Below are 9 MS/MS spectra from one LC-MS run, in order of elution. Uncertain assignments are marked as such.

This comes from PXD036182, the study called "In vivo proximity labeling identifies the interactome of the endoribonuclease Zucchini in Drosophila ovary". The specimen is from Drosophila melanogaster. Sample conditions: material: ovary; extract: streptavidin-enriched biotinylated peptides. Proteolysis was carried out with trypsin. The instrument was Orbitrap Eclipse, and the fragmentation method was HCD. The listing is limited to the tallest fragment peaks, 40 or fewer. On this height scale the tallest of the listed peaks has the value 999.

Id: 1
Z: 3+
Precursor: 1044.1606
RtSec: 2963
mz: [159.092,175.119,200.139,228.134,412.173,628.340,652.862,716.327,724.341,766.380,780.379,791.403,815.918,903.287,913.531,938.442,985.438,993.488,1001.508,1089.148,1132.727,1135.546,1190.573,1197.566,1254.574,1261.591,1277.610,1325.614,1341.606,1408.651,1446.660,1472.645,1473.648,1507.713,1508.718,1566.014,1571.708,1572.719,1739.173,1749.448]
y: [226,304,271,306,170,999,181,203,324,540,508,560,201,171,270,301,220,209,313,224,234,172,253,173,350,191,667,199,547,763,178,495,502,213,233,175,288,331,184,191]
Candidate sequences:
1. C[+39.9949]DVDIRKDLYANIVMSGGTTM[+15.9949]YPGIADR: less likely
Annotation: y1 175.119, y6 628.340, y7 791.403, y8 938.442, y11 1197.566, y12 1254.574, y13 1341.606, y14 1472.645, y15 1571.708, b8 985.438, b10 1261.591, b12 1446.660, b13++ 780.379, y12-CH4SO 1190.573, y13-CH4SO 1277.610, y14-CH4SO 1408.651, y15-CH4SO 1507.713, y14 M+1 1473.648, y15-CH4SO M+1 1508.718, y15 M+1 1572.719

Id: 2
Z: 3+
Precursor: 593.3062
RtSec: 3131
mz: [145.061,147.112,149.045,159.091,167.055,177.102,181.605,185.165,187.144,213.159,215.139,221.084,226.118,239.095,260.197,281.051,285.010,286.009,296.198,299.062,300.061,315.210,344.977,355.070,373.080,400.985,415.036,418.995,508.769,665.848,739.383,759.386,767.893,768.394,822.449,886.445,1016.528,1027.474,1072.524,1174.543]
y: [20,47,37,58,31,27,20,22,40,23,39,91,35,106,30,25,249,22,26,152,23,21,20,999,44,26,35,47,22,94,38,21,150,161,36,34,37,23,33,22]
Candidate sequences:
1. GSVGFGSGLH[+57.0215]GWAFTLK: more likely than not
Annotation: y1 147.112, y2 260.197, y7 822.449, y8 1016.528, y8++ 508.769, y12++ 665.848, y13++ 739.383, y14++ 767.893, b2 145.061, y14-NH3++ 759.386, b3-H2O 226.118, Imm-W 159.091, y14++ M+1 768.394

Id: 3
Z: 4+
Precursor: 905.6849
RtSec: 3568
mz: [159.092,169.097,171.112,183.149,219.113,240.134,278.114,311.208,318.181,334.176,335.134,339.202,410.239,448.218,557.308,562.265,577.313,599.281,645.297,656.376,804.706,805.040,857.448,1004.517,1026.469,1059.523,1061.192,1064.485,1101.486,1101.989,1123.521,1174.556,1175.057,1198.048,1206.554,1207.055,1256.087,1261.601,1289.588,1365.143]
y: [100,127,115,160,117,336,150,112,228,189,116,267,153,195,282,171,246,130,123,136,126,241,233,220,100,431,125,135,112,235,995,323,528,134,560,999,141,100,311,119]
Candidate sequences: unknown

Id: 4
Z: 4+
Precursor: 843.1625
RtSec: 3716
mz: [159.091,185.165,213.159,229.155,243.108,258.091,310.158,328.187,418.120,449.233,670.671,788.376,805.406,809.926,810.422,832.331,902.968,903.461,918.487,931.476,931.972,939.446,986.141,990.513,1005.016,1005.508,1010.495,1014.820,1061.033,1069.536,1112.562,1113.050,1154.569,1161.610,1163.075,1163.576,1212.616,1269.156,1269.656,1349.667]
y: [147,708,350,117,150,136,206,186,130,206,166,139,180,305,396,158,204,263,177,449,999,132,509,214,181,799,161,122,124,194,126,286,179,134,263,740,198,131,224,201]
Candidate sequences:
1. LVDSPC[+57.0215]C[+57.0215]IVTSQFGWSAN[+0.9840]MERIMKAQALR: about even
2. LVDSPC[+57.0215]C[+57.0215]IVTSQFGWSANMERIMKAQ[+0.9840]ALR: less likely
3. LVDSPC[+57.0215]C[+57.0215]IVTSQ[+0.9840]FGWSANMERIMKAQALR: less likely
These differ only in where the modification sits.
Annotation, assuming the first: y14++ 810.422, y15++ 903.461, y16++ 931.972, y17++ 1005.508, y17+++ 670.671, y18++ 1069.536, y19++ 1113.050, y20++ 1163.576, y22++ 1269.656, y23++ 1349.667, y26+++ 1014.820, b2 213.159, b3 328.187, b7 832.331, y20-H2O++ 1154.569, a2 185.165, int PC[+57.0215] 258.091, int PC[+57.0215]C[+57.0215] 418.120, Imm-W 159.091

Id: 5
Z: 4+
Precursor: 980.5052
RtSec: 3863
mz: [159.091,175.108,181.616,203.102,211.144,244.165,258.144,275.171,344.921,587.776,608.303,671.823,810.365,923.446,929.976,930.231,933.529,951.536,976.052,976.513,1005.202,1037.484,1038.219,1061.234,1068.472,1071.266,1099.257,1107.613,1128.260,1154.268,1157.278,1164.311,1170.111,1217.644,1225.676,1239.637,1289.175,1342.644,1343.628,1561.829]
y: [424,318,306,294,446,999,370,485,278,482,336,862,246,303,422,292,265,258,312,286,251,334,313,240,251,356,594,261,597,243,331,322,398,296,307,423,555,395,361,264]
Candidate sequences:
1. TTC[+57.0215]SSSLAVQLSKVRESVLIISTDPAHNISDAFDQK as its M+1 isotope: highly likely
Explained intensity: 31%
Backbone bonds with an ion: 9 of 35
Annotation: y2 275.171, y5 608.303, y7 810.365, y8 923.446, y9 1037.484, y10++ 587.776, y12 1342.644, y12++ 671.823, y29+++ 1061.234, b2 203.102, y2-NH3 258.144, a2 175.108

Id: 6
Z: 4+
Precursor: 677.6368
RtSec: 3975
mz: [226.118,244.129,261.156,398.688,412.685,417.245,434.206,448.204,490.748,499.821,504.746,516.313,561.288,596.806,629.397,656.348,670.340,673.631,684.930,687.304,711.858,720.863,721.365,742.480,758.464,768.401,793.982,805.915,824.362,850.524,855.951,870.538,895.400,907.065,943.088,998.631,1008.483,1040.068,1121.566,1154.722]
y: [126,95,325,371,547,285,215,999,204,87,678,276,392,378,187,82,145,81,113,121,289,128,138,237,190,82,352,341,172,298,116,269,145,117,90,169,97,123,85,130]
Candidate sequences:
1. N[+0.9840]GQTREHALLAFTLGVKQLIVGVNK: more likely than not
2. NGQ[+0.9840]TREHALLAFTLGVKQLIVGVNK: less likely
These differ only in where the modification sits.
Annotation, assuming the first: y2 261.156, y4 417.245, y5 516.313, y6 629.397, y7 742.480, y8 870.538, y9 998.631, y9++ 499.821, y11 1154.722, y13++ 684.930, y14++ 758.464, y15++ 793.982, y16++ 850.524, y17++ 907.065, b6 687.304, b7 824.362, b7++ 412.685, b8 895.400, b8++ 448.204, b9 1008.483, b9++ 504.746, b10 1121.566, b10++ 561.288, b11++ 596.806, b12++ 670.340, b13++ 720.863, b15++ 805.915, b19++ 1040.068, y2-NH3 244.129, b13-H2O++ 711.858, b14-H2O++ 768.401, b13++ M+1 721.365

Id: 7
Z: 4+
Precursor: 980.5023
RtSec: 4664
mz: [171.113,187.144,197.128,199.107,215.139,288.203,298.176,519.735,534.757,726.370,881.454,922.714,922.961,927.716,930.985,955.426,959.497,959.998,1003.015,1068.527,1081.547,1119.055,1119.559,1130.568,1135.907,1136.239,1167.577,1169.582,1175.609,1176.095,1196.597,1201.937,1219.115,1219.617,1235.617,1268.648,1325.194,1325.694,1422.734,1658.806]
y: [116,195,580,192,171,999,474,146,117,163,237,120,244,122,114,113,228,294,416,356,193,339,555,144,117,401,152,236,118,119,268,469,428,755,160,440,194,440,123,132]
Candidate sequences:
1. LTTPTYGDLNH[+57.0215]LVSLTMSGVTTC[+57.0215]LRFPGQLNADLR: less likely
Annotation: y2 288.203, y15++ 881.454, y16++ 930.985, y17++ 959.497, y18++ 1003.015, y19++ 1068.527, y20++ 1119.055, y21++ 1175.609, y22++ 1219.115, y23++ 1268.648, y24++ 1325.194, y29+++ 1081.547, y30+++ 1135.907, y31+++ 1169.582, y32+++ 1201.937, y33+++ 1235.617, b2 215.139, b2-H2O 197.128, b3-H2O 298.176, a2 187.144, int TP-CO 171.113, int TP 199.107, y17++ M+1 959.998, y20++ M+1 1119.559, y30+++ M+1 1136.239, y22++ M+1 1219.617, y24++ M+1 1325.694

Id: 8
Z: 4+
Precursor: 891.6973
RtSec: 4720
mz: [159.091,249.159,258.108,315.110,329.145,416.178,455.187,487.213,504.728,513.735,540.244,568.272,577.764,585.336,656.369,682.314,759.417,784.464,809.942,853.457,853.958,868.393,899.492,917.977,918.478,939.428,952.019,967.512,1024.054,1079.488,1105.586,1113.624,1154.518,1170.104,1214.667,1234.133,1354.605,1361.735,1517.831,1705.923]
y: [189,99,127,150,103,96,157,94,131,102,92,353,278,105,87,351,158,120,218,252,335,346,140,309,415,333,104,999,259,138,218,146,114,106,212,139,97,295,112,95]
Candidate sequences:
1. [+57.0215]-DPANINWASAGAEYIVESTGVFTTIDKASTHLK: more likely than not
Annotation: y5 585.336, y6 656.369, y7 784.464, y8 899.492, y10 1113.624, y11 1214.667, y12 1361.735, y14 1517.831, y14++ 759.417, y15++ 809.942, y16++ 853.457, y17++ 917.977, y18++ 967.512, y19++ 1024.054, y20++ 1105.586, y21++ 1170.104, y23++ 1234.133, b4 455.187, b5 568.272, b6 682.314, b7 868.393, b8 939.428, b11 1154.518, b13 1354.605, b10-H2O 1079.488, int GAE 258.108, int AGAE 329.145, Imm-W 159.091, y16++ M+1 853.958, y17++ M+1 918.478

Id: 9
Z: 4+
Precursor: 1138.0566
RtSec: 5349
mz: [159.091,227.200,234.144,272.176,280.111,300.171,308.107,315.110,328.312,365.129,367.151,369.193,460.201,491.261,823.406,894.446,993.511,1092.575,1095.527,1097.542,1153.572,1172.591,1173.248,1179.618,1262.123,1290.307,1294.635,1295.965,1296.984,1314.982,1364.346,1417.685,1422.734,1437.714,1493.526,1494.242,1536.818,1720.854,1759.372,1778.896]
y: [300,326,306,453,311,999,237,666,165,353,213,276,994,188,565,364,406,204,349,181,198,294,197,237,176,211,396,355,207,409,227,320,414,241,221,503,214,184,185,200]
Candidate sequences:
1. IWC[+57.0215]FGPDGTGPNFILDC[+57.0215]TKSVQYLNEIKDSVVAGFQWASK as its M+1 isotope: highly likely
Explained intensity: 54%
Backbone bonds with an ion: 12 of 39
Annotation: y2 234.144, y4 491.261, y7 823.406, y8 894.446, y9 993.511, y10 1092.575, y11 1179.618, y12 1294.635, y13 1422.734, y16 1778.896, b2 300.171, b3 460.201, y30-NH3++ 1720.854, a2 272.176, int C[+57.0215]F-CO 280.111, int C[+57.0215]F 308.107, int C[+57.0215]FG 365.129, Imm-W 159.091